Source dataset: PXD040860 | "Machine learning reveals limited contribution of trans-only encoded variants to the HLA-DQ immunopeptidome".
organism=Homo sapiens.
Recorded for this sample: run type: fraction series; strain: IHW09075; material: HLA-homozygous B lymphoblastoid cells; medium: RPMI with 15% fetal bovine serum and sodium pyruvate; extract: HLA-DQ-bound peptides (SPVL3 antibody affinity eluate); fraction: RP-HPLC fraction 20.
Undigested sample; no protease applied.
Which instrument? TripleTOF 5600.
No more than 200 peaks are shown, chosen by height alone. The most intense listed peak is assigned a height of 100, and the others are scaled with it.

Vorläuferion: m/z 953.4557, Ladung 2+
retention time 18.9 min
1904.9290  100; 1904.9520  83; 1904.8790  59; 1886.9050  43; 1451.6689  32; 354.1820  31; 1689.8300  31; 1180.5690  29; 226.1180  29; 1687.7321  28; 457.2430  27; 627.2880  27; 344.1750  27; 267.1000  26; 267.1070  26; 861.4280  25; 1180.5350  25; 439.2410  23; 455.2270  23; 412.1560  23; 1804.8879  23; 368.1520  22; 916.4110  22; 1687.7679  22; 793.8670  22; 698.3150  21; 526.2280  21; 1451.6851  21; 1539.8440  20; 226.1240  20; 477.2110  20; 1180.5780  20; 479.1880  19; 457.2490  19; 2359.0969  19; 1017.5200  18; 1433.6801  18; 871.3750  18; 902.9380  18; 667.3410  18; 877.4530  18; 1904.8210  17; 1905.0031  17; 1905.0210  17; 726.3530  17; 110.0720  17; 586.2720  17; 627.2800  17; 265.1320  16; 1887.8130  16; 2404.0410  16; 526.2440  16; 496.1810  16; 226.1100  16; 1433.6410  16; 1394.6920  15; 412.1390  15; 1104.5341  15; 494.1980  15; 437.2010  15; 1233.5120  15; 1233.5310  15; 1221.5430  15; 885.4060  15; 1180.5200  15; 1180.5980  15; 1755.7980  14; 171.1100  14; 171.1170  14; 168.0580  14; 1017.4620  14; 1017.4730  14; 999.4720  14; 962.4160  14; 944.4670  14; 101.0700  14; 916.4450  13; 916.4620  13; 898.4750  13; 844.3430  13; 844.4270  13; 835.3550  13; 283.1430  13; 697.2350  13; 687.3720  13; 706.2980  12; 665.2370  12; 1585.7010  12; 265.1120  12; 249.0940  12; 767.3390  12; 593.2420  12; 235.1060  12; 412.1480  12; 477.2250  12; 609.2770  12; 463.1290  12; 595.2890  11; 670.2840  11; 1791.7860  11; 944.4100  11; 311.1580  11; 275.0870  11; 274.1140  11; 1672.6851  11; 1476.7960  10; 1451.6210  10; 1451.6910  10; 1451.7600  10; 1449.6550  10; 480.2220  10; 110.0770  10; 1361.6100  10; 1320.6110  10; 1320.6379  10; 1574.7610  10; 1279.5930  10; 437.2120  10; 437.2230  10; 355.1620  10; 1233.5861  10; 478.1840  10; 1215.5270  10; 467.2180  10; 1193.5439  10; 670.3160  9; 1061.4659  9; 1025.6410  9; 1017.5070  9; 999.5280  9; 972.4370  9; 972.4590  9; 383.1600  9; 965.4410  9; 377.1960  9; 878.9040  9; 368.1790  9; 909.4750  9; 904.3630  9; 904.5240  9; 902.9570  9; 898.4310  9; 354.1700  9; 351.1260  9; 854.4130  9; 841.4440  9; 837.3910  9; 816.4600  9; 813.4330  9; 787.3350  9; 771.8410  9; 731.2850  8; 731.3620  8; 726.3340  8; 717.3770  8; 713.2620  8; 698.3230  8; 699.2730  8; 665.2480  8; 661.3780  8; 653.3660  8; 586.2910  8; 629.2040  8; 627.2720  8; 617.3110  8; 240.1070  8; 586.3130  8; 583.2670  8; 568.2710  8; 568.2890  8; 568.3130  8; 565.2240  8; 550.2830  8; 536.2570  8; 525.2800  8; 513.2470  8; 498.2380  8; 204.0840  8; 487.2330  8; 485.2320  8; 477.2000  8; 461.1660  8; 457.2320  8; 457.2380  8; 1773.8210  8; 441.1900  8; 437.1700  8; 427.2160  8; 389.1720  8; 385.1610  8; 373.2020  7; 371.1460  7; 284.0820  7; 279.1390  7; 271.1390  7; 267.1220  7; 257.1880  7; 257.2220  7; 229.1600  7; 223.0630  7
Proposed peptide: TPQQGDVYTCQVEHTSL
Confidence in the match: secure, 99%
Elemental formula: C80H124N22O30S | Calculated monoisotopic mass: 1904.8574 Da | Share of listed intensity explained: 25% | From protein: HLA class II histocompatibility antigen, DP beta 1 chain (HLA-DPB1, P04440) | Species: Homo sapiens | Neutral mass: 1904.897 Da | Residues whose order the peaks leave open: G5-D6, S16-L17
Explained peaks: {"101.0700": "imm. Q", "110.0720": "imm. H", "171.1100": "a2", "354.1820": "int. PQQ", "437.2010": "b4-H2O", "439.2410": "y4-H2O", "455.2270": "b4", "457.2430": "y4", "496.1810": "int. YTCQ", "526.2280": "int. PQQGD", "568.2710": "y5-H2O", "586.2720": "y5", "609.2770": "b6-H2O", "627.2800": "b6", "667.3410": "y6-H2O", "726.3340": "y13²⁺", "726.3530": "b7", "793.8670": "b14²⁺", "813.4330": "y7", "835.3550": "b15-H2O²⁺", "844.3430": "b15²⁺", "854.4130": "y15²⁺", "871.3750": "b8-H2O", "878.9040": "b16-H2O²⁺", "898.4310": "y8-H2O", "902.9380": "y16²⁺", "916.4110": "y8", "944.4670": "precursor-H2O²⁺", "972.4370": "b9-H2O", "999.4720": "y9-H2O", "1017.4620": "y9", "1180.5350": "y10", "1193.5439": "a11", "1221.5430": "b11", "1279.5930": "y11", "1320.6110": "b12", "1433.6410": "y13-H2O", "1449.6550": "b13", "1451.6689": "y13", "1687.7321": "b15", "1689.8300": "y15-H2O", "1804.8879": "y16"}